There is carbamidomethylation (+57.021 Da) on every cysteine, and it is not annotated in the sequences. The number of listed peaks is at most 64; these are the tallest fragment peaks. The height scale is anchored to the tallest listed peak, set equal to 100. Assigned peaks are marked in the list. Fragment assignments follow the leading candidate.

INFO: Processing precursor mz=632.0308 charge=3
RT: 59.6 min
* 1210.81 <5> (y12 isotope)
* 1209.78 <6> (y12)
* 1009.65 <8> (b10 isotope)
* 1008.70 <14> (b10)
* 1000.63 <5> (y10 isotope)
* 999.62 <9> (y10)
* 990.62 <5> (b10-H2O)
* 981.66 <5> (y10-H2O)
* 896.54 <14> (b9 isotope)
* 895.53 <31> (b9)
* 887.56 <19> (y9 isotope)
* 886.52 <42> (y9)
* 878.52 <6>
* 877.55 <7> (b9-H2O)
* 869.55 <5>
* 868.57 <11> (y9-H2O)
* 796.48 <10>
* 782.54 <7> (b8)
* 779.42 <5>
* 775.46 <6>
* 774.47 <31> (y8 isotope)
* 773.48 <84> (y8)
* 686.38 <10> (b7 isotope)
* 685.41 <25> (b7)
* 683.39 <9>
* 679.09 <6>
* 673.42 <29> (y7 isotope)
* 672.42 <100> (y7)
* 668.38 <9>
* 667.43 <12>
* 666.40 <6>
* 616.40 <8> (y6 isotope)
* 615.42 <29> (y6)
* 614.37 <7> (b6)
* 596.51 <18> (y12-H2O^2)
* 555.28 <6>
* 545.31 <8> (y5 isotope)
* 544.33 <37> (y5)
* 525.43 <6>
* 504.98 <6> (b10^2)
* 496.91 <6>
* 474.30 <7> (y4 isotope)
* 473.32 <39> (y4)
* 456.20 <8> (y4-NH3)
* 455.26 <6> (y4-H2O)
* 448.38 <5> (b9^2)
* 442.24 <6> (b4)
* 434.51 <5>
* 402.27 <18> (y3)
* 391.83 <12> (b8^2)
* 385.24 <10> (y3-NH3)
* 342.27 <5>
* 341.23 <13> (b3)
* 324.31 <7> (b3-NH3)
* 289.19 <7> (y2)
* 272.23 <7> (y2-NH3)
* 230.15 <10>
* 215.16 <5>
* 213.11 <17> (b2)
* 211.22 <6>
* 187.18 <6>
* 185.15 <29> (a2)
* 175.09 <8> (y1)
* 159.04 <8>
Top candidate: VIQTGDAPLILTGAAALNR - 0.99
Modified residues: none
Elemental formula: C83H144N24O26
Precursor mass error: +1.2 ppm
Matched intensity: 85%
Bond coverage: 16 of 18
Source protein: Acetyl-CoA carboxylase, putative (Tb08.10K10.720, Q57YR7)
Position in protein: 1691-1709
Measured neutral mass: 1893.071 Da

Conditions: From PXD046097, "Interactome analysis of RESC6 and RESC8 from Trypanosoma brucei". The material is from Trypanosoma brucei. Recorded for this sample: strain: procyclic form 29-13; material: mitochondrial extract; extract: streptavidin pulldown of biotinylated proteins; genotype: parental (no TurboID). Digestion: trypsin. Instrument and fragmentation method: Orbitrap Fusion Lumos, HCD. Fragments were measured at unit resolution, so match them within 0.5 m/z.